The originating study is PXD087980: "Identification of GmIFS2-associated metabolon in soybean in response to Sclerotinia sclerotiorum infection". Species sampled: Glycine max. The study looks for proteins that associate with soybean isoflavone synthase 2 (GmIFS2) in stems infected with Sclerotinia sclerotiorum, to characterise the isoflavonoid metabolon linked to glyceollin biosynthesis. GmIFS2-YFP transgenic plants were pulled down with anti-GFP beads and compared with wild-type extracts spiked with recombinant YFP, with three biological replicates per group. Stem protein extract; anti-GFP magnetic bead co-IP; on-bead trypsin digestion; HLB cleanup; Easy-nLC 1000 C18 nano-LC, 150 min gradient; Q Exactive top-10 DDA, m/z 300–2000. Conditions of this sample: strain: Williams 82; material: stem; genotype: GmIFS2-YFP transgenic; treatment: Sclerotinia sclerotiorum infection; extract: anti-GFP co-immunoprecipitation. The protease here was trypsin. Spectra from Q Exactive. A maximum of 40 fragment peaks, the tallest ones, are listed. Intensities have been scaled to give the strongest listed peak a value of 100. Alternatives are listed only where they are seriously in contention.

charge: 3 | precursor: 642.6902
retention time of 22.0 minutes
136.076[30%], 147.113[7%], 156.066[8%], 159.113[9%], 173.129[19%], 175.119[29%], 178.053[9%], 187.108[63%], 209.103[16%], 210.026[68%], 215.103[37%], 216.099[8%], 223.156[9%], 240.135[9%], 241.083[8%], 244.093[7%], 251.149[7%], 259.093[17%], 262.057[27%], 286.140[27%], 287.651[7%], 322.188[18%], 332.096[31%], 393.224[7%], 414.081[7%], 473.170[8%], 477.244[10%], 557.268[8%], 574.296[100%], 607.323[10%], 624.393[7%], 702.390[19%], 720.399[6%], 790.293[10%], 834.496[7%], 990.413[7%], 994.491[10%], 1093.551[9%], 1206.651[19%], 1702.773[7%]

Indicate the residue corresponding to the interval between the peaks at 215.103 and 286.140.
A residue mass of 71.037, that of alanine (A), matches the observed gap of 71.037.

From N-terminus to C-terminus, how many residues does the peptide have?
18 amino acid residues.

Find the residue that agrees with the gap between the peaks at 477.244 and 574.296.
The distance between the peaks is 97.052, which fits the residue mass of proline (P), 97.053.

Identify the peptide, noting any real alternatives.
* DVALAHILVYEKPSASGR | 99%

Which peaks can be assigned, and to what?
y_1 = 175.119 | y_5 = 477.244 | y_6 = 574.296 | y_6²⁺ = 287.651 | y_7 = 702.390 | y_9 = 994.491 | y_11 = 1206.651 | b_2 = 215.103 | b_3 = 286.140 | b_6 = 607.323 | b_7 = 720.399 | y_6-NH3 = 557.268 | a_2 = 187.108 | internal-AH = 209.103 | internal-ASG = 216.099 | internal-HI-CO = 223.156 | internal-HI = 251.149 | internal-LAH = 322.188 | internal-ALAH = 393.224 | immonium Y = 136.076

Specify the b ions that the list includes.
b2, b3, b6 and b7.

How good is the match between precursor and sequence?
Error +6.1 ppm vs. calculated m/z 642.6863.

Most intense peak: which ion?
m/z 574.296 is assigned as y_6, that is, the last 6 residues (PSASGR), charge 1+.